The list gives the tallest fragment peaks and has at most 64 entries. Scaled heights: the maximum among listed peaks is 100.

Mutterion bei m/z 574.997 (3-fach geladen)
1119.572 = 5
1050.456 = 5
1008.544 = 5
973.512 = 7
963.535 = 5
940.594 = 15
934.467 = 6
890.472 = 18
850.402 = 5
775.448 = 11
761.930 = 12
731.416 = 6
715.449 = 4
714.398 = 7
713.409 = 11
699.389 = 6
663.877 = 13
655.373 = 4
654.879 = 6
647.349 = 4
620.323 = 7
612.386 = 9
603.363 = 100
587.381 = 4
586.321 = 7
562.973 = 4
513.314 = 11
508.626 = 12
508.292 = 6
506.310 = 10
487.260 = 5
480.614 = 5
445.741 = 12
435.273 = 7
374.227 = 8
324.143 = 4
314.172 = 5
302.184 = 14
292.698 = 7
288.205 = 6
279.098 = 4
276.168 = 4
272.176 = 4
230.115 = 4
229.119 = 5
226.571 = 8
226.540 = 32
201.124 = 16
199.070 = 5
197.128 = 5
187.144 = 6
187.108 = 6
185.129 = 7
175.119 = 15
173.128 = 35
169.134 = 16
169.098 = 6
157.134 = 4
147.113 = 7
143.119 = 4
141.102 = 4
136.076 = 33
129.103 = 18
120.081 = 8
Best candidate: SLPVEEQPKQVIVTR (very high)
Formula: C76H131N21O24 | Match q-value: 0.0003 | Measured neutral mass: 1721.969 Da
Matched peaks: 173.13: a2 | 175.12: y1 | 201.12: b2 | 276.17: y2 | 508.29: y13³⁺ | 587.38: y5 | 654.88: y11-H2O²⁺ | 663.88: y11²⁺ | 713.41: y12²⁺ | 715.45: y6 | 761.93: y13²⁺ | 940.59: y8 | 1008.54: b9 | 1119.57: b10-NH3
Looks chimeric with: KRVEVYDTQPAFLR (3+), giving 288.21: y2 | 435.27: y3 | 506.31: y4 | 513.31: b4 | 603.36: y5 | 612.39: b5 | 775.45: b6 | 890.47: b7

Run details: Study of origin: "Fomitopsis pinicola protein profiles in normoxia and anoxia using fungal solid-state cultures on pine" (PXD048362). The origin of the sample is Fomitopsis pinicola. The protein sample was treated with trypsin for digestion. Acquired on Orbitrap Exploris 480.